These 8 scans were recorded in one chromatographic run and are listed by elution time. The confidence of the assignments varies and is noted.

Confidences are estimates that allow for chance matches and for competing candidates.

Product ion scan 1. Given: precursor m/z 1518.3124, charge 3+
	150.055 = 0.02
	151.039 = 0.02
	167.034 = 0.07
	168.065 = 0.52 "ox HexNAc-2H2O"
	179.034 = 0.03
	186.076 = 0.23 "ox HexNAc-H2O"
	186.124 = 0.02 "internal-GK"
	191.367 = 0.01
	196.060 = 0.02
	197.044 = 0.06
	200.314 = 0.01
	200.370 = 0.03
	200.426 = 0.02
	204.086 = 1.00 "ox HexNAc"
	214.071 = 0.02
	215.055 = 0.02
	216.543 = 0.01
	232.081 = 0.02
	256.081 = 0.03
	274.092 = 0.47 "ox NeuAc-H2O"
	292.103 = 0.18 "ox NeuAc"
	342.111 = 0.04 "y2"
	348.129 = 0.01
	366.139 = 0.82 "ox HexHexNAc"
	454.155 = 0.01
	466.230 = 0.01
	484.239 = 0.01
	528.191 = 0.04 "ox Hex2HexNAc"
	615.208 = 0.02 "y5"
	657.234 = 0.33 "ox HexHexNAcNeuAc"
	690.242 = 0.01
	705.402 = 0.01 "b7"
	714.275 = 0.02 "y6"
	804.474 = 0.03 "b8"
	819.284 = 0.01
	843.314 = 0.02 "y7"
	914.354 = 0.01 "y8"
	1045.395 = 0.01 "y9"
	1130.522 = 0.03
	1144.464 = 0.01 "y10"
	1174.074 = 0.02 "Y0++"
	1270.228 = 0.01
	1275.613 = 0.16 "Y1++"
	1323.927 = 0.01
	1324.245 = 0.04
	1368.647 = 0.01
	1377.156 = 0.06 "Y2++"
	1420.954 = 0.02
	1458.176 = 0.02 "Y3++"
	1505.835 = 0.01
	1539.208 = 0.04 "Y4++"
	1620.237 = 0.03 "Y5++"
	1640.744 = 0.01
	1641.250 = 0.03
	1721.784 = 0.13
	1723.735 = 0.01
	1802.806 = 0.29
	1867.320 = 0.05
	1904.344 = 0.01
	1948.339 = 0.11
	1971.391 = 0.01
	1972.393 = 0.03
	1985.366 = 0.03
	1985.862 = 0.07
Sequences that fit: {"LAGKPTHVN(+2204.77)VSVVMAEVDGTC(+57.02)Y isolated at M+1": 0.90}
Intensity explained: 75%

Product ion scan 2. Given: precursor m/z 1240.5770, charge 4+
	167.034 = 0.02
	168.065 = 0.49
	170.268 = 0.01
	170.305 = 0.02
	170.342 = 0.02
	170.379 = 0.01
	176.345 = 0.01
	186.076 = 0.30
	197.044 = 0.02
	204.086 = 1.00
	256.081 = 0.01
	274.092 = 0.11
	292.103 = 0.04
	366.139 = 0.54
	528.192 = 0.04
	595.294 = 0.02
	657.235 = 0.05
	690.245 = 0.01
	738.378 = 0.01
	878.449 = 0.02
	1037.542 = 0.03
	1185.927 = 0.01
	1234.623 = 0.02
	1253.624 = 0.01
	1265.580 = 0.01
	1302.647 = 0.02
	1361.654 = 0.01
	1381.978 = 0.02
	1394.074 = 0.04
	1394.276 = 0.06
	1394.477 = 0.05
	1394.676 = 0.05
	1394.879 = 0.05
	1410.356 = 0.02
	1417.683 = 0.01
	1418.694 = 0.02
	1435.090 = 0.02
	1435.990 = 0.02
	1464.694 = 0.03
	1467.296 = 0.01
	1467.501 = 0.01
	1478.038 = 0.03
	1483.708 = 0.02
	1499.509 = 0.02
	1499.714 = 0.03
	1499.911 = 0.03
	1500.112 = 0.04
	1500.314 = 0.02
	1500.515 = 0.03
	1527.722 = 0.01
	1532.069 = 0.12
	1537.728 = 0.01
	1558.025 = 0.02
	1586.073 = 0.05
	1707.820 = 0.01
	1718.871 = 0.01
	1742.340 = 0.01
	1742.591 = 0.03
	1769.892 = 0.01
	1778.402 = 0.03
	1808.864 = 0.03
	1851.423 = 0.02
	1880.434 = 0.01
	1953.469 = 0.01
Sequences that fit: unidentified

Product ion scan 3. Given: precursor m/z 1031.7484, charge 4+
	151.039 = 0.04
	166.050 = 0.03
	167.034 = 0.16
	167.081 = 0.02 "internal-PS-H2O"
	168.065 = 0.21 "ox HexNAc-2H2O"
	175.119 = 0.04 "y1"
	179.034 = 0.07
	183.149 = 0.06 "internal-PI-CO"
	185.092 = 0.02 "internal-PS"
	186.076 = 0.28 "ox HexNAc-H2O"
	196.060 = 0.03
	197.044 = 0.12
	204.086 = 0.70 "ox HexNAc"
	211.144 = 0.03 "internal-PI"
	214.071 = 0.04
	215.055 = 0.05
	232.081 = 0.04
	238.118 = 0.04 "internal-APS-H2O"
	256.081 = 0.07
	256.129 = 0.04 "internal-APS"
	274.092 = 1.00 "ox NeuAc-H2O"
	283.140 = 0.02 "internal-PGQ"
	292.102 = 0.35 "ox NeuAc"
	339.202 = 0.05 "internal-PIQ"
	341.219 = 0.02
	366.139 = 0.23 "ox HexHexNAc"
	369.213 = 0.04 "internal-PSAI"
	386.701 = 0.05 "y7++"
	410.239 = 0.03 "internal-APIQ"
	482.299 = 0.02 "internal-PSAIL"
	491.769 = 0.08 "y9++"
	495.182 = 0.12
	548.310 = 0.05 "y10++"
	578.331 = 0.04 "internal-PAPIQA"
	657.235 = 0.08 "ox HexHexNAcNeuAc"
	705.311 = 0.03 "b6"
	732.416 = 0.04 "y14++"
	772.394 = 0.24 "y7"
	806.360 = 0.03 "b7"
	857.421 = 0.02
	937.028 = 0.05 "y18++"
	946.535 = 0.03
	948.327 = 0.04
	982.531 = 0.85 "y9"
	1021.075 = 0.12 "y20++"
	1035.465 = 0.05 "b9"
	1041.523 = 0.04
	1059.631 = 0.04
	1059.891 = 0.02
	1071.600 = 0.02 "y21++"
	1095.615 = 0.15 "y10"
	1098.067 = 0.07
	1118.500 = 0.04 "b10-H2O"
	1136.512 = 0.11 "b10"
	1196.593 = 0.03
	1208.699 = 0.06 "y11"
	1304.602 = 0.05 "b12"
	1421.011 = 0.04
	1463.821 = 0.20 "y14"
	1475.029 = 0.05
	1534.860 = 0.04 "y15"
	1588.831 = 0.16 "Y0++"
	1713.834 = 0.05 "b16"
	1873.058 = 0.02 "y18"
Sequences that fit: {"IEETTMTTQTPAPIQAPSAILPLPGQSVER + O-linked sugar of composition HexNAc1Hex1NeuAc2 (+947.323 Da) (site open)": 0.90}

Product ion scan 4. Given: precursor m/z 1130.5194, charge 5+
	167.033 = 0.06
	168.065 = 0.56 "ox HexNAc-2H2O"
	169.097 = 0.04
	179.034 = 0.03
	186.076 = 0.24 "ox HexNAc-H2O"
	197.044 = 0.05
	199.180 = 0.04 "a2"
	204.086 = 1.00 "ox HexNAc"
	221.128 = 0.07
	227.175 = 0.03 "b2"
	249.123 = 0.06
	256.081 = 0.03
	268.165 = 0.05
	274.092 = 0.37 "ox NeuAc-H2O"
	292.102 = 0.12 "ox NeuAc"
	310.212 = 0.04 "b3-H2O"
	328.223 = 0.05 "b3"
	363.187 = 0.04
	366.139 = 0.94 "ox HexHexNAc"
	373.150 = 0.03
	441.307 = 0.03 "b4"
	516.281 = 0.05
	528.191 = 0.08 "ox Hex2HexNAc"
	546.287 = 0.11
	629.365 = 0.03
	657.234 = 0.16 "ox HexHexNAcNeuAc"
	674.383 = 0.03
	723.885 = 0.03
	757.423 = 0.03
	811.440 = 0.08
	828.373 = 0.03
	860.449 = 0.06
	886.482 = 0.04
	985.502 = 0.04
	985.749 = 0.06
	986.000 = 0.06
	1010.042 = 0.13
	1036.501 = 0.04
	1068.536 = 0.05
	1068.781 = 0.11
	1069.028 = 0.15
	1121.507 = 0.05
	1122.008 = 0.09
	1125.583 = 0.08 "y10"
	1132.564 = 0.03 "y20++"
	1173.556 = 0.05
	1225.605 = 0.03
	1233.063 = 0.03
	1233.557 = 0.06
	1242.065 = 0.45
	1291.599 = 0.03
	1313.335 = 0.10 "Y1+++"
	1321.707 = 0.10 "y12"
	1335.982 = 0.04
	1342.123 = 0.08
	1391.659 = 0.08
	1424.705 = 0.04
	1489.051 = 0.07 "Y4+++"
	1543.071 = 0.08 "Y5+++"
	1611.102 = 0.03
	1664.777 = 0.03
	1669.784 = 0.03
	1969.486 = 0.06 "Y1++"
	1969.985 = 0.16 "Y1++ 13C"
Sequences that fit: {"IITILEEEMN(+1913.68)VSVC(+57.02)GLYTYGKPVPGHVTVSIC(+57.02)R": 0.90}
Intensity explained: 61%

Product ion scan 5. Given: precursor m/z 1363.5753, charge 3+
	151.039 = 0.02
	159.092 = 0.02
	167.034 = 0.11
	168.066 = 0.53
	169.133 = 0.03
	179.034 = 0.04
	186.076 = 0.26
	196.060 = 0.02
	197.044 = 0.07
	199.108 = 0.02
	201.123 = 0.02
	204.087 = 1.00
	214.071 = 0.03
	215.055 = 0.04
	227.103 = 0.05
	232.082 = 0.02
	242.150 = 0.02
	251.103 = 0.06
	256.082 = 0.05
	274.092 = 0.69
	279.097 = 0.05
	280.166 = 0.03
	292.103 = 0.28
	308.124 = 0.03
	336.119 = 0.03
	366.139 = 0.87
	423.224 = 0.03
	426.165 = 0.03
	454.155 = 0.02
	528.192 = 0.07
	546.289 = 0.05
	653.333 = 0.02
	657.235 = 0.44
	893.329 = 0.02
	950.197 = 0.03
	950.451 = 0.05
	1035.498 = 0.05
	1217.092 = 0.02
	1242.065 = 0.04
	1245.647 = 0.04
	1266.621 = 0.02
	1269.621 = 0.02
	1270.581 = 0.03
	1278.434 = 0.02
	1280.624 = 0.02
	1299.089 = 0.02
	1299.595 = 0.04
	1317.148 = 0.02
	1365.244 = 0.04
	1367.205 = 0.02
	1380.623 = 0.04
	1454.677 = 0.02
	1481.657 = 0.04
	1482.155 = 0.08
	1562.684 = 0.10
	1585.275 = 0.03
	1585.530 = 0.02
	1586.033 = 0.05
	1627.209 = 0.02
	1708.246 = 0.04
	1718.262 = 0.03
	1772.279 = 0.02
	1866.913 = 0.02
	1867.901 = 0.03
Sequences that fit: unidentified

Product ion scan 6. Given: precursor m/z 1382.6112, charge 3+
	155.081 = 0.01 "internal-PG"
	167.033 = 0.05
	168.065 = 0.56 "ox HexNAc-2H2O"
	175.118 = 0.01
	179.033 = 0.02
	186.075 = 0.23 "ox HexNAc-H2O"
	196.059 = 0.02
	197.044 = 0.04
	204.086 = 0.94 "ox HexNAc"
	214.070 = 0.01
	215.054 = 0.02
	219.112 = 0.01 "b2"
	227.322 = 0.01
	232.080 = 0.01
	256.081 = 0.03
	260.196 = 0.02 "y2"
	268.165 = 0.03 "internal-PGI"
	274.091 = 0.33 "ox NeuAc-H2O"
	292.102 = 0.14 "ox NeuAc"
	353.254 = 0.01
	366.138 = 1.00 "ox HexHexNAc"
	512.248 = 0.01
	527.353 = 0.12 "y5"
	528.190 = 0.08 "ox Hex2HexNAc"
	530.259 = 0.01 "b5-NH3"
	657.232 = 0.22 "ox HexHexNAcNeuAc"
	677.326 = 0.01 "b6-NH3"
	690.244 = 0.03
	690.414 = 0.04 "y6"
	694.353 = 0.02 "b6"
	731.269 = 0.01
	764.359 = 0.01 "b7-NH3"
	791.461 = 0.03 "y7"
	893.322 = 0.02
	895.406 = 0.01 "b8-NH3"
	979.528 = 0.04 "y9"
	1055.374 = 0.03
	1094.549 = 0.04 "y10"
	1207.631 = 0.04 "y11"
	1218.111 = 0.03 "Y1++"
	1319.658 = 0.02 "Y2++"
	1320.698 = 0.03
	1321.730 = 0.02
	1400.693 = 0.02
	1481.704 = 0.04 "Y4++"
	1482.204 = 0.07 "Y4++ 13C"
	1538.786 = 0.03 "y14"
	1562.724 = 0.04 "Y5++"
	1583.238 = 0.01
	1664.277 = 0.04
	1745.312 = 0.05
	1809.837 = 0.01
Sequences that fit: {"AFITN(+1913.68)FSMIIDGMTYPGIIK": 0.90}
Intensity explained: 89%

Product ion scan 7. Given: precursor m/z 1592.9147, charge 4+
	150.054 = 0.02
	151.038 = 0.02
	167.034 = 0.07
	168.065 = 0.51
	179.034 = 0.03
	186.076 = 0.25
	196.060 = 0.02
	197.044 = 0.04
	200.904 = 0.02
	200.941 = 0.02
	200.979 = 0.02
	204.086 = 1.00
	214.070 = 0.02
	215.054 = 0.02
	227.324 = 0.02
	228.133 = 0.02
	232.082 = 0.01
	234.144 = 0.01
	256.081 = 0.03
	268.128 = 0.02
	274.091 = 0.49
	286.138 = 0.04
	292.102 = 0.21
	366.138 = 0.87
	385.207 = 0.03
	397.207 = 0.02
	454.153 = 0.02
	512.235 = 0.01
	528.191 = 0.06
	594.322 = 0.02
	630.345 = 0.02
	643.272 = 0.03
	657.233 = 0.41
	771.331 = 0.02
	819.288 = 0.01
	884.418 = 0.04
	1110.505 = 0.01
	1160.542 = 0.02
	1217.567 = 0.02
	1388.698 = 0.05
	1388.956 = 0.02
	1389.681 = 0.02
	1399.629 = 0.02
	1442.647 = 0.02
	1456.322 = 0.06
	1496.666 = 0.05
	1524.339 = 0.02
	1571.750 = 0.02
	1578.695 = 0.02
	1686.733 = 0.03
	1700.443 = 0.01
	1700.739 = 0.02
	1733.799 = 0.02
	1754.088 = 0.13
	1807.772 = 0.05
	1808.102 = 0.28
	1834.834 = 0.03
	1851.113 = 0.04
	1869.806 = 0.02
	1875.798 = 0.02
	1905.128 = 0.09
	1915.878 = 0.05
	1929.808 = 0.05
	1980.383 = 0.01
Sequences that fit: unidentified

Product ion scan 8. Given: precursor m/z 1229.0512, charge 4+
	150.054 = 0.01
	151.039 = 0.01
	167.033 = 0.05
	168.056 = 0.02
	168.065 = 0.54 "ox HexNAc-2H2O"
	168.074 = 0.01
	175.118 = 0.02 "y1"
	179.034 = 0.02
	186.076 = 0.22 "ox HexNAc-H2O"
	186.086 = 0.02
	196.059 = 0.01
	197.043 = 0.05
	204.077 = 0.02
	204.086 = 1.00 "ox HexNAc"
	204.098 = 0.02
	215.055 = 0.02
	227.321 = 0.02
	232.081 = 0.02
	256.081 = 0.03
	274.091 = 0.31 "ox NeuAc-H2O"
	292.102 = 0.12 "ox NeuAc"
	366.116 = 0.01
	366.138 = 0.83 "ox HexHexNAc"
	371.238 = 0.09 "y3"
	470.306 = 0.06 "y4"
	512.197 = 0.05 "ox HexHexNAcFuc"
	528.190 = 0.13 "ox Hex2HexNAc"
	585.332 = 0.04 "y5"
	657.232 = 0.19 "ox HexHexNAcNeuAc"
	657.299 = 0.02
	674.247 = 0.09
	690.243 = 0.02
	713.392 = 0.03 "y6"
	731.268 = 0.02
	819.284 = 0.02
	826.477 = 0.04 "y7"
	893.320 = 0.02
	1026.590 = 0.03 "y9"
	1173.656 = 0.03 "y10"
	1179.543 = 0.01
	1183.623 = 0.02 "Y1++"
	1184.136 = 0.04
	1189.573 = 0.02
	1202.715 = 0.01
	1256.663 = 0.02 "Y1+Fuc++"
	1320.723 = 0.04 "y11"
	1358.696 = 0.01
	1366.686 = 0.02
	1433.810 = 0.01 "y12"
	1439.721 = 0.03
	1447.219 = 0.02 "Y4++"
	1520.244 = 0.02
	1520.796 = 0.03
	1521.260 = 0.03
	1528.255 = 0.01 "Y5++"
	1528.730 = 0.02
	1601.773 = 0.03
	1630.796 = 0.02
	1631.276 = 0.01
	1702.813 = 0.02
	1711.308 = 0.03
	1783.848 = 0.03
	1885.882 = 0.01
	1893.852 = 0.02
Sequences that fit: {"VSN(+2748.97)QTLSLFFTVLQDVPVR isolated at M+1": 0.90}
Intensity explained: 80%

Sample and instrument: Recorded for this sample: material: plasma. Cleaved with trypsin. Fragmentation was done with HCD.